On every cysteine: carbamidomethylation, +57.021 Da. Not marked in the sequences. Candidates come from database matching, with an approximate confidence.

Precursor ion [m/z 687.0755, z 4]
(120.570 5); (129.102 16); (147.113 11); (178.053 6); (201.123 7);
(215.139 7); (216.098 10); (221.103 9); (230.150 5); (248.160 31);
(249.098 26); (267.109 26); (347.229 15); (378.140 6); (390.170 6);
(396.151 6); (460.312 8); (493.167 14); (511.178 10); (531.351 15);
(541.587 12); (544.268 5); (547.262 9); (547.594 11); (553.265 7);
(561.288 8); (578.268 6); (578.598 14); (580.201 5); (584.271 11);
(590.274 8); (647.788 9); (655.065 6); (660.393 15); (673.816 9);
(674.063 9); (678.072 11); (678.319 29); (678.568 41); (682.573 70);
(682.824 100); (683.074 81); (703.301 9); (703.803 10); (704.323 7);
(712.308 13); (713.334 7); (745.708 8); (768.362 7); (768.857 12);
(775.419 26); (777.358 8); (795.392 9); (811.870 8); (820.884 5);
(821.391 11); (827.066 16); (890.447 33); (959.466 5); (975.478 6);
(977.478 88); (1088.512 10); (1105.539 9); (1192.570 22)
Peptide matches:
#1 EHEDSKAANSKDIQSQSDDEALVTK: 99%
Theoretical neutral mass: 2744.2737 Da; Precursor mass error: -0.3 ppm; Explained intensity: 75%; Bonds covered: 15 of 24; Protein match: Mitotic chromosome and X-chromosome-associated protein mix-1 (mix-1, Q09591); Position in protein: 350-374
Peak identities:
129.102 y1-18
147.113 y1
201.123 internal VT
216.098 internal QS
230.150 y2-18
248.160 y2
249.098 b2-18
267.109 b2
347.229 y3
378.140 b3-18
390.170 b7-18^2
396.151 b3
460.312 y4
493.167 b4-18
511.178 b4
531.351 y5
544.268 y10-18^2
547.594 b15^3
580.201 b5-18
590.274 b16^3
647.788 b12-18^2
660.393 y6
682.573 p-18^4
682.824 p-17^4
683.074 p-17^4 M+1
704.323 b13-18^2
713.334 b13^2
745.708 y21^3
768.362 b14-18^2
768.857 b14-17^2
775.419 y7
777.358 b14^2
811.870 b15-18^2
820.884 b15^2
827.066 y23^3
890.447 y8
959.466 y9-18
977.478 y9
1088.512 y10-17
1105.539 y10
1192.570 y11

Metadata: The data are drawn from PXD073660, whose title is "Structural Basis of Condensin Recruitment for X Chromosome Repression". The sample under study is from Caenorhabditis elegans. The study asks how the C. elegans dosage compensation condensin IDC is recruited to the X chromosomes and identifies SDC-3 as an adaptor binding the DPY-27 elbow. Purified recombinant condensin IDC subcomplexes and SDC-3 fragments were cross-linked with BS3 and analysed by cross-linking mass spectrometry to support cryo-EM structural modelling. Sample details: treatment: BS3 cross-linking; dose: 0.5 mM BS3; extract: in-gel trypsin digest of cross-linked bands. Protease for the digest: trypsin. MS used: Orbitrap Ascend.